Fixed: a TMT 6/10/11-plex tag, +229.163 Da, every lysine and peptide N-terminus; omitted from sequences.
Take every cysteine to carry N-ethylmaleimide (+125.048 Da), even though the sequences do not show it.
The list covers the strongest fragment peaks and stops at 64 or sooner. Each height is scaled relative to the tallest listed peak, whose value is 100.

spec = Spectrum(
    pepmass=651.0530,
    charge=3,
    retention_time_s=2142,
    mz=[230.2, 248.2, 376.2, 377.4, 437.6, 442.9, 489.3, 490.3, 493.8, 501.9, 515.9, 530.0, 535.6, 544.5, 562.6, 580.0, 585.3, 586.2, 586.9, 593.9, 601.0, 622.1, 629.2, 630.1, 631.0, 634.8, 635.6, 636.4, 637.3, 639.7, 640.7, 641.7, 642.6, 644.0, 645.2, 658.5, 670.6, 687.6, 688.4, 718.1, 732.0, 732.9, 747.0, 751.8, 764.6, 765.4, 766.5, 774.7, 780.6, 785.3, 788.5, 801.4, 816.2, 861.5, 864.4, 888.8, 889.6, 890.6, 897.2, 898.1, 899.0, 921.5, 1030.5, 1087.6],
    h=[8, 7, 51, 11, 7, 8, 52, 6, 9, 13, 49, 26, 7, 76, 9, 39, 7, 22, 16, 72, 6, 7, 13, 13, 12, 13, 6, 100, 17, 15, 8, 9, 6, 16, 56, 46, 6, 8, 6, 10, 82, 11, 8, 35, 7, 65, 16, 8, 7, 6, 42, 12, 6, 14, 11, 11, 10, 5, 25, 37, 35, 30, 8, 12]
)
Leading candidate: RSTLNTQGVEFLK
Conf.: 0.99
Mods: only the fixed ones
Molecular formula: C81[13C]8H149N21[15N]2O25
Calculated mass: 1950.1304 Da
Precursor mass error: +3.5 ppm
Matched intensity: 60%
Assignments:
y1+: 376.2
y2+: 489.3
y3+: 636.4
y4+: 765.4
y5+: 864.4
y6+: 921.5
b5+: 801.4
b7+: 1030.5
b7++: 515.9
b8+: 1087.6
b8++: 544.5
b9++: 593.9
b10++: 658.5
b11++: 732.0
b12++: 788.5
b6-H2O++: 442.9
precursor-H2O+++: 645.2
y1+ iso1: 377.4
y2+ iso1: 490.3
y3+ iso1: 637.3
y4+ iso1: 766.5

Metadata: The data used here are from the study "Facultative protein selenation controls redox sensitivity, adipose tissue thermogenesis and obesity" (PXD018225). The sample was sourced from Mus musculus. Enzyme used for proteolysis: trypsin. Mass spectrometer: LTQ Orbitrap Velos. Fragmentation method: CID. Low-resolution MS/MS; allow 0.5 m/z on fragment masses.